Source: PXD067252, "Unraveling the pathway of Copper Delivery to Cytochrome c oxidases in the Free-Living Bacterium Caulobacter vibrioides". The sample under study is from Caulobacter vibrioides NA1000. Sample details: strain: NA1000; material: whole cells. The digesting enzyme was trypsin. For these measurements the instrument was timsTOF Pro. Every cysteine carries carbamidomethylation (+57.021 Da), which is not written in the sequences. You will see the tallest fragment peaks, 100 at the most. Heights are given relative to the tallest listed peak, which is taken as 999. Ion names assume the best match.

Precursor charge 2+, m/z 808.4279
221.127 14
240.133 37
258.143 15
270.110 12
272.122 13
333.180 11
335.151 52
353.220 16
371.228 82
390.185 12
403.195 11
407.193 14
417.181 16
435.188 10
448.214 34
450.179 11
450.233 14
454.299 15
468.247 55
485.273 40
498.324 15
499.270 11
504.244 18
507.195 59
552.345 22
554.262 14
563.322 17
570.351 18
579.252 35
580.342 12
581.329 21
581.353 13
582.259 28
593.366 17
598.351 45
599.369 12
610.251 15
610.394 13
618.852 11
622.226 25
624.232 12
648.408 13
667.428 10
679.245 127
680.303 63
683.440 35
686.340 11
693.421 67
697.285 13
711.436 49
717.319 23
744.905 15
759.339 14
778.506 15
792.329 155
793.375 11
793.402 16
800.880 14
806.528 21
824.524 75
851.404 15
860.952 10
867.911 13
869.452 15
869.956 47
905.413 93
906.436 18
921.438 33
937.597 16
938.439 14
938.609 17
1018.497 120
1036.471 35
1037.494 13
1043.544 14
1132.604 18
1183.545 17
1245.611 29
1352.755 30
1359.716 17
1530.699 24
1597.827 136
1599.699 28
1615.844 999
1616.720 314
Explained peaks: precursor 1615.844; y7 792.329; y6 679.245; y9 1018.497; y8 905.413; b3 371.228; b7 824.524; b6-H2O 693.421; y4 507.195; b4-NH3 468.247; y2 335.151; b6 711.436; b5 598.351; b4 485.273; b2-H2O 240.133; a6 683.440; y11 1245.611; y5 622.226; b5-NH3 581.329; b7-H2O 806.528; b8 isotope 938.609; b8 937.597; b3-H2O 353.220; b2 258.143; internal LNII 454.299; b5-H2O 580.342; y3 450.179
Candidate: EKLNIIIIGDGDCR (high)
Mods: only the fixed ones | Bond coverage: 11 of 13 | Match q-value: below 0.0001 | Source protein: Glycosyltransferase (CCNA_00466, A0A0H3C5G9) | Location: 262-275 | Organism: Caulobacter vibrioides | Measured neutral mass: 1614.841 Da | Residues whose order the peaks leave open: E1-K2, C13-R14
Likely interfering peptide: SPSYFDQITMDSAR (2+, m/z 809.36): b3 272.122; b4 435.188; y4 448.214; y5 579.252; y6 680.303; b6 697.285; y8 921.438; y9 1036.471; y10 1183.545